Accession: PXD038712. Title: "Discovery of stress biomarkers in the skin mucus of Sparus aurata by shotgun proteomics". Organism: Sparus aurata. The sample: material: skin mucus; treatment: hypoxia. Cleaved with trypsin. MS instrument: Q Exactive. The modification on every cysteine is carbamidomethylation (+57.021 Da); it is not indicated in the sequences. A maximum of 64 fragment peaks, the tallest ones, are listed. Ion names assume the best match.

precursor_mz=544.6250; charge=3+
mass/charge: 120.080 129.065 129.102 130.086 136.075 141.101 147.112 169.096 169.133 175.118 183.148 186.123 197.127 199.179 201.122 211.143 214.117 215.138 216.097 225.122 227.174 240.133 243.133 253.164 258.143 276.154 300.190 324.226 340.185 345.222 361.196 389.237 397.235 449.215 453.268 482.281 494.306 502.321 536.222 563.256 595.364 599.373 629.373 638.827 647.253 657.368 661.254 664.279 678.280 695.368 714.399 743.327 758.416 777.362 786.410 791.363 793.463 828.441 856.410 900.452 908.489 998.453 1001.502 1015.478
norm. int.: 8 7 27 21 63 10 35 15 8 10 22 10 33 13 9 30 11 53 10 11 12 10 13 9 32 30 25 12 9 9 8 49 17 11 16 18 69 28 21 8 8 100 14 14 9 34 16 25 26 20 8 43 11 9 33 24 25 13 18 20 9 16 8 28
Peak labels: 147.112 y1 +K; 276.154 y2 +E; 389.237 y3 +L; 502.321 y4 +L; 599.373 y5 +P; 300.190 y5^2; 714.399 y6 +D; 828.441 y7 +N; 638.827 y10^2 +RYE; 695.368 y11^2 +I; 243.133 b2 +EL; 129.102 y1-18; 130.086 y1-17; 258.143 y2-18; 225.122 b2-18; 494.306 b4-18; 657.368 b5-18; 786.410 b6-18; 900.452 b7-18; 1015.478 b8-18; 215.138 a2; 183.148 PL-28 internal; 199.179 LI-28 internal; 211.143 PL internal; 227.174 LI internal; 324.226 PLL internal; 449.215 RYE internal; 453.268 PLLE internal; 563.256 RYEN internal; 136.075 Imm-Y
Possible identities:
#1 ELIRYENDPLLEK (prob. 0.99)
Calculated mass: 1630.8566 Da | Precursor error: -2.1 ppm | Matched intensity: 63% | Cleavages seen: 9 of 12 | Source protein: Envoplakin-like (LOC115575925, A0A671TZM8) | Organism: Sparus aurata | Order taken from the database: E1-L2, R4-E6